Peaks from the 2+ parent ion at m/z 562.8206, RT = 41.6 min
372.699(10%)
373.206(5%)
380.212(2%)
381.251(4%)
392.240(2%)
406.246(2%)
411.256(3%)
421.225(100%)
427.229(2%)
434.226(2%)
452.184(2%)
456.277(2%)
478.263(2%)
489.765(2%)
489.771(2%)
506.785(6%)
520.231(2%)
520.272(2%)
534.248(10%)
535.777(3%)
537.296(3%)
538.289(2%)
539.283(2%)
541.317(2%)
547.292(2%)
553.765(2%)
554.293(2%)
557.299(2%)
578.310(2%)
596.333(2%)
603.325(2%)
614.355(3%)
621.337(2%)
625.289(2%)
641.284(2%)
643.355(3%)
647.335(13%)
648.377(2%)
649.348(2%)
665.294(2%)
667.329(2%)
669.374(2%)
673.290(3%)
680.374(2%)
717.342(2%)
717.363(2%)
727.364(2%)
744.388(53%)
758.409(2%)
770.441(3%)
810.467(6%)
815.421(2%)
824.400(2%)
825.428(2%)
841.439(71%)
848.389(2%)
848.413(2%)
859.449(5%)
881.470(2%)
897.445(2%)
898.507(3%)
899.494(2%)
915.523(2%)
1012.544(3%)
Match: LGIPPLTEER
Probability: 90%
Mods: none
Chemical formula: C50H85N13O16
Intensity explained: 67%
Protein match: Ribosome-recycling factor (frr, A0A076J0B7)
Position in protein: 102-111
Taxon: Phocaeicola dorei
Observed mass: 1123.627 Da
Explained peaks:
y7++ 421.225
y7 841.439
y6 744.388
y5 647.335
y6++ 372.699
y4 534.248
b4 381.251
internal-PPLTE 538.289
y6-NH3 727.364
internal-PPLTEE 667.329

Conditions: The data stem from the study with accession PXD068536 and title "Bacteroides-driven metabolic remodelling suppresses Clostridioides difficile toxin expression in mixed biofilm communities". Species sampled: Phocaeicola dorei CL02T00C15. The sample: strain: CL02T00C15; medium: SAB+ broth. The enzyme used for digestion was trypsin. Instrument of acquisition: timsTOF Pro.